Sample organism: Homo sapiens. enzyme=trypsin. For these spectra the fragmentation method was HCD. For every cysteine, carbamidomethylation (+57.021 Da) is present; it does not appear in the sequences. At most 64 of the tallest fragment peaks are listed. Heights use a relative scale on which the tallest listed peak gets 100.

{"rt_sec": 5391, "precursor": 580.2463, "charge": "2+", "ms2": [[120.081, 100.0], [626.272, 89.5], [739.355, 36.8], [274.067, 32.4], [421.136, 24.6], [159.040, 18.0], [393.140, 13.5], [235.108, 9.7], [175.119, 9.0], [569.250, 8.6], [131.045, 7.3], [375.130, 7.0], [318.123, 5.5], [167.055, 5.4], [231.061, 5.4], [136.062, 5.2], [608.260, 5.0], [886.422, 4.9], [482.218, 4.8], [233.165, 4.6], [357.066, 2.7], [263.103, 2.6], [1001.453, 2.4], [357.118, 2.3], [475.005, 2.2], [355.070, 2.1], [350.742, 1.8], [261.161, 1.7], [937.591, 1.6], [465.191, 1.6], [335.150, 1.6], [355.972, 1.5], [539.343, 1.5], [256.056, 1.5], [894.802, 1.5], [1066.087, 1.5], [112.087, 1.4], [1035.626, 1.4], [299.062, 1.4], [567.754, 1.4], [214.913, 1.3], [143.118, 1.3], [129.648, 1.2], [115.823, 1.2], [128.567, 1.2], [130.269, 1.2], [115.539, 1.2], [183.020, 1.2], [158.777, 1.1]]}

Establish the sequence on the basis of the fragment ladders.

Precursor m/z 580.2463, charge 2+, neutral mass 1158.478 Da.

Starting from water plus a proton (19.018), the y series reads from the C-terminus:
y1 175.119: +156.101 = R
y2 335.150: +160.031 = C(+57.02)
y3 482.218: +147.068 = F
y4 569.250: +87.032 = S
y5 626.272: +57.022 = G
y6 739.355: +113.083 = L/I
y7 886.422: +147.067 = F
y8 1001.453: +115.031 = D
MH+ - last y ion: 158.03 = D with the terminal +43.01

b ladder from the N-terminus, baseline proton = 1.007:
b1 159.040: +158.033 = D with the terminal +43.01
b2 274.067: +115.027 = D
b3 421.136: +147.069 = F

The assignment is (carb)-DDFLGSFCR, and calculation gives its mass as 1158.476 Da. The ladders do not distinguish L from I.

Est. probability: 0.99
Peak labels: 112.087 Imm-R-NH3, 120.081 Imm-F, 131.045 a1, 159.040 b1, 175.119 y1, 233.165 internal FL-CO, 235.108 internal SF, 256.056 b2-H2O, 261.161 internal FL, 263.103 internal DF, 274.067 b2, 318.123 y2-NH3, 335.150 y2, 393.140 a3, 421.136 b3, 465.191 y3-NH3, 482.218 y3, 569.250 y4, 608.260 y5-H2O, 626.272 y5, 739.355 y6, 886.422 y7, 1001.453 y8